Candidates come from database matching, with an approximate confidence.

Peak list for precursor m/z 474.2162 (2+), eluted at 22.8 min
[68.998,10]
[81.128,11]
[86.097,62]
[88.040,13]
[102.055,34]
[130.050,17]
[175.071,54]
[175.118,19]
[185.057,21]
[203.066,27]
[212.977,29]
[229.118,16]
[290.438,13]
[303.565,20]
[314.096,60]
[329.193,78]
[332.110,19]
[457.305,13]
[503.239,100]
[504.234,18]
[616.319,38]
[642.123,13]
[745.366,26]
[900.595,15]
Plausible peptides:
1) DSELC[Propionamide]GPR | 0.99
Theoretical neutral mass: 946.4178 Da | Intensity explained: 76% | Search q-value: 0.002 | Precursor neutral mass: 946.418 Da | Residues the ladder does not order: D1-S2, G6-P7
Ion assignments:
[68.998,10] (unassigned)
[81.128,11] (unassigned)
[86.097,62] (imm L/I)
[88.040,13] (a1)
[102.055,34] (imm E)
[130.050,17] (unassigned)
[175.071,54] (a2)
[175.118,19] (y1)
[185.057,21] (b2-18)
[203.066,27] (b2)
[212.977,29] (unassigned)
[229.118,16] (unassigned)
[290.438,13] (unassigned)
[303.565,20] (unassigned)
[314.096,60] (b3-18)
[329.193,78] (y3)
[332.110,19] (b3)
[457.305,13] (unassigned)
[503.239,100] (y4)
[504.234,18] (unassigned)
[616.319,38] (y5)
[642.123,13] (unassigned)
[745.366,26] (y6)
[900.595,15] (unassigned)

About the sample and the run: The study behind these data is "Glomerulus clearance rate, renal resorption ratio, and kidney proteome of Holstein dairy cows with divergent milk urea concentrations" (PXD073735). Sample from Bos taurus. Proteolysis: trypsin. Mass spectrometer used: Q Exactive HF.